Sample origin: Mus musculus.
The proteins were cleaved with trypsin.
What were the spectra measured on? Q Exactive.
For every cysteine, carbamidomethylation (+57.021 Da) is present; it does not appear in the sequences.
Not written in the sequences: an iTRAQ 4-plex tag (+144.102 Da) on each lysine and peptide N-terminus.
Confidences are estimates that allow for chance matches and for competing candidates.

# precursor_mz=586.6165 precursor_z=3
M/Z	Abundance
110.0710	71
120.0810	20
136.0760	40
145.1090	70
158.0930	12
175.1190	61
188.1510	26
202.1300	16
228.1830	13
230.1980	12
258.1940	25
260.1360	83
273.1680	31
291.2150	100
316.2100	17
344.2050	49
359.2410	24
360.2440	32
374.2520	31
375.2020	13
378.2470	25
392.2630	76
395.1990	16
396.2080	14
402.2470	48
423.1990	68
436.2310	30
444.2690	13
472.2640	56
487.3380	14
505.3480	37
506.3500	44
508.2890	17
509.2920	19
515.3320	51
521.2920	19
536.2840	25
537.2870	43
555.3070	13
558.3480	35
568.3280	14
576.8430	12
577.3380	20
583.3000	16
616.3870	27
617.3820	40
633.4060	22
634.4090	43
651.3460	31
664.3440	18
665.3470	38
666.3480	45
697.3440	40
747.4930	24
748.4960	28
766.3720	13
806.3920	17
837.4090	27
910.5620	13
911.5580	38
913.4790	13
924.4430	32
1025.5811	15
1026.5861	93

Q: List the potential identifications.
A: GYAFNHSADFETVR (secure)

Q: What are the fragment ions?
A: 110.07 (H immonium), 120.08 (F immonium), 136.08 (Y immonium), 145.11 (whole tag), 158.09 (y1-NH3+), 175.12 (y1+), 202.13 (b1+), 436.23 (b3+), 555.31 (a4+), 583.30 (b4+), 651.35 (y5+), 697.34 (b5+), 766.37 (y6+), 837.41 (y7+), 924.44 (y8+)

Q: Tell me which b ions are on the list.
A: b1, b3, b4 and b5.

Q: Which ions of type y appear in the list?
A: y1, y5, y6, y7 and y8.

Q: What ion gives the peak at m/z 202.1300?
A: m/z 202.1300 corresponds to b1+, i.e. the first residue (G), charge 1+.

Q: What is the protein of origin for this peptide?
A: Actin-related protein 2 (Actr2, P61161), residues 201 to 214 (not unique: other genes encoding it, 1).